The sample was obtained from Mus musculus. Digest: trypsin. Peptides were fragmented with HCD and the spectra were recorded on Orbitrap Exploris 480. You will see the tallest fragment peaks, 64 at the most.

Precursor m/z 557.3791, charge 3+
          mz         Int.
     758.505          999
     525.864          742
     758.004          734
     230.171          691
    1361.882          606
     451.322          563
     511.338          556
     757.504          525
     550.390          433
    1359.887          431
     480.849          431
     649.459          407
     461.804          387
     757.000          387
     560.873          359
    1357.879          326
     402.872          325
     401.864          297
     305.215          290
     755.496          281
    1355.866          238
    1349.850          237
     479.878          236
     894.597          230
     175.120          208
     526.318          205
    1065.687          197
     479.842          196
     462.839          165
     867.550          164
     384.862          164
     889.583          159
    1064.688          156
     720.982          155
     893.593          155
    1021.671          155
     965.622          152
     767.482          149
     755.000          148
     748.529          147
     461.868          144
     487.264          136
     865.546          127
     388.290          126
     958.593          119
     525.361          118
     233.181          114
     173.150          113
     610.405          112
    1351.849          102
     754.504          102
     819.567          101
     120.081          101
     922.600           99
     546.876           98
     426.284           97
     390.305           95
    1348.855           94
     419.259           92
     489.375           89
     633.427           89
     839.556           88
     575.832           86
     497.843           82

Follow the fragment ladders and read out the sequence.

Precursor m/z = 557.3791, charge = 3+, neutral mass = 1669.115 Da.

y series, read from the C-terminus, starting from water plus a proton (19.018):
y1 451.322: +432.304 = K(+304.21)
y2 550.390: +99.068 = V
y3 649.459: +99.069 = V
y4 748.529: +99.070 = V
y5 819.567: +71.038 = A
The whole peptide (MH+) lies 850.56 above the last y ion, matching possibly K(+304.21) + N, after taking off the terminal +304.21 (order not shown)

b ladder, read from the N-terminal end, beginning with a proton (1.007):
b1 419.259: +418.252 = N with the terminal +304.21
b3 922.600: +503.341 = possibly A + K(+304.21) (order not shown)
b4 1021.671: +99.071 = V
Beyond the last b ion, up to the whole peptide (MH+, less water): 630.44 = a gap, left open

Across the two ladders, b 419.259 to the complement of y 819.567: 432.30 = K(+304.21)

The peptide matched here is [TMTpro]-NK[TMTpro]AVVVK[TMTpro]; its mass is calculated as 1669.107 Da.

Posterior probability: 99%
What each peak is: 305.215 cleaved tag; 419.259 b1; 426.284 b2++; 451.322 y1; 461.804 b3++; 511.338 b4++; 550.390 y2; 560.873 b5++; 610.405 b6++; 649.459 y3; 748.529 y4; 819.567 y5; 922.600 b3; 1021.671 b4